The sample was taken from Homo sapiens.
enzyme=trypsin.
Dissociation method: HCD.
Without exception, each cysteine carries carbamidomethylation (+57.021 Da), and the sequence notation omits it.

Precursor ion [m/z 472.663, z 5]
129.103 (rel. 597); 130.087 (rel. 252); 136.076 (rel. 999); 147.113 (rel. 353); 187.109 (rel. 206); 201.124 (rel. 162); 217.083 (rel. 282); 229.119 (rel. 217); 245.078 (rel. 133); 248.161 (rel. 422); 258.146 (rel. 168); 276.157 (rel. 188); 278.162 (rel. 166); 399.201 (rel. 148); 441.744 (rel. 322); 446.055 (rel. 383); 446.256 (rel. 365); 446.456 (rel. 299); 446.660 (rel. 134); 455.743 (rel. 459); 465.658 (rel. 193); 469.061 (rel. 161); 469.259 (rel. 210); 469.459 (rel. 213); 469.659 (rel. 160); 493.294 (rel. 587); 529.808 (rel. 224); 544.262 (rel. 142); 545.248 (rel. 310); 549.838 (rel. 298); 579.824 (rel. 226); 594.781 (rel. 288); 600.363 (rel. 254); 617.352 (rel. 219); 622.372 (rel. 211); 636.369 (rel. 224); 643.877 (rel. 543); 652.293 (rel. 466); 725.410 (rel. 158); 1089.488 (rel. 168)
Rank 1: DEKRPGNIYSTLKRPQVETK
Reliability: probable, 90%
PTMs: none | Elemental formula: C102H171N31O33 | Calculated mass: 2358.2656 Da | Share of listed intensity explained: 59% | Cleavages seen: 9 of 19 | Measured neutral mass: 2358.279 Da | Order not shown by the fragments: D1-E2, K3-N7, K13-E18
Peak assignments: 136.076: Imm-Y; 129.103: y1-H2O; 493.294: y8++; 643.877: y11++; 455.743: b8++; 248.161: y2; 147.113: y1; 549.838: y9++; 217.083: a2; 600.363: y10++; 130.087: y1-NH3; 229.119: int. VE; 469.459: precursor-NH3^5 iso1; 469.259: precursor-NH3^5; 258.146: int. EK; 201.124: int. VE-CO; 469.061: precursor-H2O^5; 469.659: precursor-NH3^5 iso2; 725.410: y12++; 399.201: b7++; 245.078: b2